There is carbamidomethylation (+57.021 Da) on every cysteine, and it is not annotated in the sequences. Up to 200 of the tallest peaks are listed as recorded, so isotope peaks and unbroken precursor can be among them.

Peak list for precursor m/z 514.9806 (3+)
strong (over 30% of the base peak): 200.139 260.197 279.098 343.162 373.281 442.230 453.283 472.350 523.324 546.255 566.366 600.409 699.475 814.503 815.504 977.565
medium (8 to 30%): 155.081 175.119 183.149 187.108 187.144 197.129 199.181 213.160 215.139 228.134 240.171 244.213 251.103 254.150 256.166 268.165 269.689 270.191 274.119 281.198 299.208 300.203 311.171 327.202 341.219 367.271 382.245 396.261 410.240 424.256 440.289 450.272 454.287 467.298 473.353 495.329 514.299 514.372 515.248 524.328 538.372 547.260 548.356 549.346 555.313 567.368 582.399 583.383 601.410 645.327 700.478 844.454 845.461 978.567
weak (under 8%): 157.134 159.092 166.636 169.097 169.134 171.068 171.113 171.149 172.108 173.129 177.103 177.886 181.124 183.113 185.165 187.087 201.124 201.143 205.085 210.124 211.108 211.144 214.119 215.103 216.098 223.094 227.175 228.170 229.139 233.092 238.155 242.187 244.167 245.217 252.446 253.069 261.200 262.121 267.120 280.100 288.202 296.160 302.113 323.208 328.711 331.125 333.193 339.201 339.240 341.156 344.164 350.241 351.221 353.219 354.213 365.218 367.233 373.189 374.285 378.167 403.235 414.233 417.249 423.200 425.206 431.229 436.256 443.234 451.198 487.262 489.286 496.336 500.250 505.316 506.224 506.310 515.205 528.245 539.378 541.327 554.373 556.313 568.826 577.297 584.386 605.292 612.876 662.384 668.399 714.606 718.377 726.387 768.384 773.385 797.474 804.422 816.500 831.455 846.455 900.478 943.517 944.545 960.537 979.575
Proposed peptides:
* AKVPGIYDVQVLLK: 99%
Chemical formula: C73H123N17O19
Monoisotopic mass: 1541.9181 Da
Precursor mass error: +1.2 ppm
Share of listed intensity explained: 66%
Bonds covered: 11 of 13
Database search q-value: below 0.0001
Protein's organism: Entamoeba histolytica
Peak annotations:
ion	m/z
y2 +LK	260.197
y3 +L	373.281
y3++	187.144
y4 +V	472.350
y5 +Q	600.409
y6 +V	699.475
y6++	350.241
y7 +D	814.503
y8 +Y	977.565
y8++	489.286
b2 +AK	200.139
b3 +V	299.208
b4 +P	396.261
b5 +G	453.283
b6 +I	566.366
b7++ +Y	365.218
b8 +D	844.454
b9 +V	943.517
y2-H2O	242.187
y5-NH3	583.383
y7-NH3	797.474
y8-NH3	960.537
b2-NH3	183.113
b3-H2O	281.198
b5-NH3	436.256
b6-H2O	548.356
a6	538.372
int. PG	155.081
int. VP-CO	169.134
int. GI	171.113
int. VL-CO	185.165
int. DV-CO	187.108
int. VP	197.129
int. LL-CO	199.181
int. VL	213.160
int. DV	215.103
int. LL	227.175
int. VQ	228.134
int. KV	228.170
int. YD-CO	251.103
int. VPG	254.150
int. PGI	268.165
int. YD	279.098
int. VQV	327.202
int. QVL	341.219
int. DVQ	343.162
int. VPGI	367.233
int. YDV	378.167
int. KVPG	382.245
int. PGIY	431.229
int. VQVL	440.289
int. DVQV	442.230
int. YDVQ	506.224
int. PGIYD	546.255
int. PGIYDV	645.327
b2 iso1	201.143
int. VQ iso1	229.139
y2 iso1	261.200
int. YD iso1	280.100
int. DVQ iso1	344.164
y3 iso1	374.285
int. DVQV iso1	443.234
b5 iso1	454.287
y4 iso1	473.353
a6 iso1	539.378
int. PGIYD iso1	547.260
b6 iso1	567.368
y5-NH3 iso1	584.386
y5 iso1	601.410
y6 iso1	700.478
y7 iso1	815.504
b8 iso1	845.461
y8 iso1	978.567
y8 iso2	979.575

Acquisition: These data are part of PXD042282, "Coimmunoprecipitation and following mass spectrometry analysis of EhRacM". The sample derives from Entamoeba histolytica HM-1:IMSS. Sample details: strain: HM-1:IMSS; material: trophozoites; genotype: HA-EhRacM overexpression; treatment: DSP crosslinking; medium: BIS medium; extract: anti-HA co-immunoprecipitation eluate. Proteins were digested with trypsin. MS/MS acquired on Orbitrap Fusion Lumos.